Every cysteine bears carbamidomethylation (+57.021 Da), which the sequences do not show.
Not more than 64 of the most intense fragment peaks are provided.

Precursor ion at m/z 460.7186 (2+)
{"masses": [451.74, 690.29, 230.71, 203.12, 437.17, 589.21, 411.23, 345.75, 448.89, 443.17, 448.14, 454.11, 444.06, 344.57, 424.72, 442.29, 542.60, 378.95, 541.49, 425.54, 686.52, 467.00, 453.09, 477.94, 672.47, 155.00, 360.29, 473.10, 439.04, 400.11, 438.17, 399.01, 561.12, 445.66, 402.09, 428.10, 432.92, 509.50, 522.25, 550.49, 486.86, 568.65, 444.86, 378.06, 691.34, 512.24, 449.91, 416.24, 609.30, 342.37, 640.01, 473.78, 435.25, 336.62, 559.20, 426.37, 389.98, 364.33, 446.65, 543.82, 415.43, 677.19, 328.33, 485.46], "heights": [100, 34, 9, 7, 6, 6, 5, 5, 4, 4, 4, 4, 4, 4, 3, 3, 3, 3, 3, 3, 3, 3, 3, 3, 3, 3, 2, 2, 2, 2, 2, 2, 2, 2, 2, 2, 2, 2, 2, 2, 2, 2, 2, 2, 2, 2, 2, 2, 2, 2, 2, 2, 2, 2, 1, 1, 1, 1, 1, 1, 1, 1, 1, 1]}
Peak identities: 360.29 (y3), 589.21 (y5), 690.29 (y6), 230.71 (b2), 561.12 (b5), 203.12 (a2), 451.74 (p-H2O²⁺), 691.34 (y6 M+1)
Matches:
  VMTNDQGR (probable, 95%)
Modifications: none | Molecular formula: C35H61N13O14S | Calculated monoisotopic mass: 919.4182 Da | Backbone bonds with an ion: 3 of 7 | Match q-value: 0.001 | Measured neutral mass: 919.423 Da | Residues whose order the peaks leave open: V1-M2, N4-D5, Q6-R8

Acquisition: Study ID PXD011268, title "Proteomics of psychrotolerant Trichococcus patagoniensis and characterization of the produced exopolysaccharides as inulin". Taxon: Trichococcus patagoniensis. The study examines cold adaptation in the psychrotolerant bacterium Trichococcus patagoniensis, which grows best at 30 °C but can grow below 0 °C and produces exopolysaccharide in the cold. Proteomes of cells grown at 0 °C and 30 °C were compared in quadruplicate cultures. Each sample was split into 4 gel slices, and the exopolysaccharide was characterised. Sample conditions: strain: DSM 18806T; material: cells; treatment: growth at 0 °C; extract: French press lysate, in-gel tryptic digest; fraction: gel slice b. Protein digestion was performed with trypsin. The spectra come from LTQ Orbitrap, and fragmentation was by CID. Fragment tolerance: 0.5 m/z.